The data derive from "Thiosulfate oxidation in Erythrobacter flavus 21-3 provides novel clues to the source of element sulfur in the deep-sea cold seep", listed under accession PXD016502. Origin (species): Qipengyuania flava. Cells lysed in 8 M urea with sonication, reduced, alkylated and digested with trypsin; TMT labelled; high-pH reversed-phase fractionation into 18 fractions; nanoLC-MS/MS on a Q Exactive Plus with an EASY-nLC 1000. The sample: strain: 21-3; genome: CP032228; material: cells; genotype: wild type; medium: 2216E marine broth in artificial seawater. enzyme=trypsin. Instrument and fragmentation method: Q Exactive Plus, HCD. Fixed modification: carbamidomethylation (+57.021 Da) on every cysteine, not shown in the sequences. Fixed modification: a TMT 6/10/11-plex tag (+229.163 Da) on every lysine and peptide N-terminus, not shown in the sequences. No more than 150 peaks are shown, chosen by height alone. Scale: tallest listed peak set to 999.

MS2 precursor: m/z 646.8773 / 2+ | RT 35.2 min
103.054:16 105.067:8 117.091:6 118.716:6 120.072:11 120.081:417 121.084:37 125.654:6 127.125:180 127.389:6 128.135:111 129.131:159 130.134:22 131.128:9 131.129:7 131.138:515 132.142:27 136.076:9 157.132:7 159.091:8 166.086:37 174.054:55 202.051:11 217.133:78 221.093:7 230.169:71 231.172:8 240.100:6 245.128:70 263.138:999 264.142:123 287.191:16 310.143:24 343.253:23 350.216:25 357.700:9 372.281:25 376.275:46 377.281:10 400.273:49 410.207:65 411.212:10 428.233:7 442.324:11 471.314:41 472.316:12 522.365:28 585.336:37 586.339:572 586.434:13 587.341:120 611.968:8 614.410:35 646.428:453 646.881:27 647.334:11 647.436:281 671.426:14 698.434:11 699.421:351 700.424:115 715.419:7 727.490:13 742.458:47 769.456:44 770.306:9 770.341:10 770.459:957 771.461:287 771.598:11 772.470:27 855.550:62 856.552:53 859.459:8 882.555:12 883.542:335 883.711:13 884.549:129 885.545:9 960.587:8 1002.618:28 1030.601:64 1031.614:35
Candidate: GLADIAIFPF (confidence 99%)
PTMs: only the fixed ones | Elemental formula: C61[13C]4H98N11[15N]O15 | Bonds covered: 9 of 9 | Precursor neutral mass: 1291.740 Da | Cleavage: one end was not made by the enzyme
Marked peaks:
* 120.08 = imm(F)
* 121.08 = imm(F) M+1
* 127.13 = tag reporter
* 128.14 = tag reporter
* 129.13 = tag reporter
* 130.13 = tag reporter
* 131.14 = tag reporter
* 132.14 = tag reporter M+1
* 166.09 = y1
* 230.17 = intact tag
* 231.17 = intact tag M+1
* 245.13 = y2-H2O
* 263.14 = y2
* 264.14 = y2 M+1
* 287.19 = b1
* 372.28 = a2
* 400.27 = b2
* 410.21 = y3
* 411.21 = y3 M+1
* 471.31 = b3
* 472.32 = b3 M+1
* 586.34 = b4
* 587.34 = b4 M+1
* 671.43 = a5
* 699.42 = b5
* 700.42 = b5 M+1
* 742.46 = a6
* 770.46 = b6
* 771.46 = b6 M+1
* 772.47 = b6 M+2
* 855.55 = a7
* 856.55 = a7 M+1
* 883.54 = b7
* 884.55 = b7 M+1
* 885.55 = b7 M+2
* 1002.62 = a8
* 1030.60 = b8